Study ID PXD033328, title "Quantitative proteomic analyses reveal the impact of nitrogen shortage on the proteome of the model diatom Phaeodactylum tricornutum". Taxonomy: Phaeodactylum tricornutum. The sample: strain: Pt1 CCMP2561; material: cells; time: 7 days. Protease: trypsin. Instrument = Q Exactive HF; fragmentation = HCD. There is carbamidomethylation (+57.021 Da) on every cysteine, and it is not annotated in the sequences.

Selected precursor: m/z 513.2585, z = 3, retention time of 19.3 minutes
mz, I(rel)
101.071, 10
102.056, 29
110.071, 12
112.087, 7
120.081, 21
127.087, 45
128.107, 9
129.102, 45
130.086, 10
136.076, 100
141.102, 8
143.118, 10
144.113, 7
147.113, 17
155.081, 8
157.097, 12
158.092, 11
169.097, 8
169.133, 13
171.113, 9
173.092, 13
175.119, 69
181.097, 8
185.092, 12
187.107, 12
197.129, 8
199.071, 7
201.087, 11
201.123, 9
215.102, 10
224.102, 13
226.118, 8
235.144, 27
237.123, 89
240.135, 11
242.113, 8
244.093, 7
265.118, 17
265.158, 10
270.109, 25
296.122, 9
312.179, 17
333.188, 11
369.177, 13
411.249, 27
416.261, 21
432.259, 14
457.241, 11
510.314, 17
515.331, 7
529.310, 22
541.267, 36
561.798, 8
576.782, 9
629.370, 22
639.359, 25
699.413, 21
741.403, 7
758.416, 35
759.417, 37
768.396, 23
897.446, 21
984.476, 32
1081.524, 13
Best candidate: K(carb)DVAPSEEEVVHR (confidence 40%); or (carb)-KDVAPSEEEVVHR (confidence 35%); or other (confidence 25%)
Identified fragments under the best match: 175.119 -> y(1), 312.179 -> y(2), 411.249 -> y(3), 510.314 -> y(4), 639.359 -> y(5), 768.396 -> y(6), 897.446 -> y(7), 984.476 -> y(8), 1081.524 -> y(9), 541.267 -> y(9)^2, 576.782 -> y(10)^2, 457.241 -> b(4), 158.092 -> y(1)-NH3, 270.109 -> b(2)-NH3, 369.177 -> b(3)-NH3, 185.092 -> b(3)-NH3^2, 144.113 -> a(1), 102.056 -> immonium E, 110.071 -> immonium H, 112.087 -> immonium R-NH3